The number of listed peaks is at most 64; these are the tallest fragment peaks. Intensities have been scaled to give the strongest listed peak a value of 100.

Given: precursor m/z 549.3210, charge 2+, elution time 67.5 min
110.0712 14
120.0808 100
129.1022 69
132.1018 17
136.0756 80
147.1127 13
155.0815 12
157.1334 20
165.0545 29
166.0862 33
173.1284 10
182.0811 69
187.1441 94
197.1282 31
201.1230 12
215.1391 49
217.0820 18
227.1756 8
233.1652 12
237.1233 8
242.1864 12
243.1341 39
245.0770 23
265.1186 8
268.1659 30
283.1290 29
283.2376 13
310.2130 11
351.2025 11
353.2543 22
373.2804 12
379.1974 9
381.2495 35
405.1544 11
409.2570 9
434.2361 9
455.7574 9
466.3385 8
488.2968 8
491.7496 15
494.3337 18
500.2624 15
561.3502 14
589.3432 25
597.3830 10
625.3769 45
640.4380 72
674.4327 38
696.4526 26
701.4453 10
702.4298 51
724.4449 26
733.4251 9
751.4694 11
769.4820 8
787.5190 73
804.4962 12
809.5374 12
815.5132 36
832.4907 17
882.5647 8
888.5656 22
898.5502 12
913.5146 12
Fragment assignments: y1 +Y (182.0811), y2 +T (283.1290), y7 (913.5146), b4 (488.2968), b5 +T (589.3432), b6 +I (702.4298), b7 +I (815.5132), y2-H2O (265.1186), b8-H2O (898.5502), a2 (157.1334), a5 (561.3502), a6 (674.4327), a7 (787.5190), immonium F (120.0808), immonium Y (136.0756)
Sequence: ALFRTIITY
Certainty: almost certain
Matched intensity: 36%
Precursor neutral mass: 1096.627 Da
Probably mixed in: ITIEPGLLLK [z=2] - y1 (147.1127), b2 (215.1391), y3 (373.2804), y6 (640.4380), y7 (769.4820), y8 (882.5647)

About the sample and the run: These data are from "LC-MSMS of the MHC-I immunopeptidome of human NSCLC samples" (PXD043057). Sample organism: Homo sapiens. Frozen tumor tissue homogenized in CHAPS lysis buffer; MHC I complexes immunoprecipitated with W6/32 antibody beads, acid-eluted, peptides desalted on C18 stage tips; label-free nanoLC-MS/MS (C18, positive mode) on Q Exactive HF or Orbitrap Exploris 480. Sample details: material: lung tumor tissue; clinical group: non-small cell lung carcinoma; extract: MHC class I immunoprecipitation (W6/32), eluted peptides. Take into account that no protease digestion was applied to these peptides.